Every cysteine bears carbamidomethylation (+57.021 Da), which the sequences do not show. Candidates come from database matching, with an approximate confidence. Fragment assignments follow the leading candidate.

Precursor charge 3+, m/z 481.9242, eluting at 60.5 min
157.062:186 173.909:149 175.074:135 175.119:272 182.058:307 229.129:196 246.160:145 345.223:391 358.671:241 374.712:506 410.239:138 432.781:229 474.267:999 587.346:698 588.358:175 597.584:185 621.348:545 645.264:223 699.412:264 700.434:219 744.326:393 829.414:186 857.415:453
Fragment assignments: y1 = 175.12, y2 = 246.16, y3 = 345.22, y4 = 474.27, y5 = 587.35, y6 = 700.43, y11^2+ = 621.35, b6 = 645.26, b7 = 744.33, b8 = 857.42, y2-NH3 = 229.13, a2 = 175.07, a8 = 829.41
Ranked matches: {"SDGNRDVLLEVAR": 0.99}
Modified residues: none; Chemical formula: C59H102N20O22; Bond coverage: 8 of 12; Protein: T-complex protein 1 subunit zeta (BV898_01048, A0A1W0XD17); Protein positions: 141-153; Protein's organism: Hypsibius exemplaris; Observed mass: 1442.751 Da

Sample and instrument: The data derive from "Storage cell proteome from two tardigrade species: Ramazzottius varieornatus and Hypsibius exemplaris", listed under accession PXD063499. Species in the dataset: Ramazzottius varieornatus and Hypsibius exemplaris. Peptides were produced with trypsin as the protease. The spectra come from Orbitrap Exploris 480, and fragmentation was by HCD.